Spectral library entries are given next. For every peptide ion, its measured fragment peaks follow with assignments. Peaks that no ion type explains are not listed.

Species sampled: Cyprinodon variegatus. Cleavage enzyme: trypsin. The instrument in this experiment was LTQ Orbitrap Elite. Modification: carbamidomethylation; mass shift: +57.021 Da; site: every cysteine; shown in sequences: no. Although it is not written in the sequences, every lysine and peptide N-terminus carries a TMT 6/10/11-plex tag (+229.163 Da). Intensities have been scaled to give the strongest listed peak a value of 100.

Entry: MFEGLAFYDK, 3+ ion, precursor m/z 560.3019
120.081  63 imm F
136.076  48 imm Y
230.170  45 tag ion
333.215  7 a1+
361.210  19 b1+
376.275  62 y1+
491.303  49 y2+
508.281  18 b2+
637.322  32 b3+
654.368  53 y3+
694.343  100 b4+
779.434  27 a5+
801.430  9 y4+
807.430  48 b5+
878.458  27 b6+
Confidence in the match: 0.99